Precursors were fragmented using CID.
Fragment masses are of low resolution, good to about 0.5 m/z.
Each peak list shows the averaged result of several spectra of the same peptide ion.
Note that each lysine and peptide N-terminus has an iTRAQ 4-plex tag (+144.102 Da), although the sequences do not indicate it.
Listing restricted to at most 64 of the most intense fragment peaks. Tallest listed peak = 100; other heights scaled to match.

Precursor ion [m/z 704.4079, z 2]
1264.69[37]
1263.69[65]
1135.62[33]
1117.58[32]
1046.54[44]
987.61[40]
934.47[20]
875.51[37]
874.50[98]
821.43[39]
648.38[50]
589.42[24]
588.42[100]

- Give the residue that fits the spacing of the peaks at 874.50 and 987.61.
  The gap comes to 113.11. The residue that fits is leucine or isoleucine (L/I), residue mass 113.08.

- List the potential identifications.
    EFLNGDLIAK - high, 99%

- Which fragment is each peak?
  588.42	y4+
874.50	y7+
987.61	y8+
648.38	b4+
1046.54	b8+
1117.58	b9+
589.42	y4+ iso1
875.51	y7+ iso1

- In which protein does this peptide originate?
  Photosystem I reaction center subunit III, chloroplastic (PSAF, Q9SHE8), residues 210 to 219.

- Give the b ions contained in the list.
  b4, b8 and b9.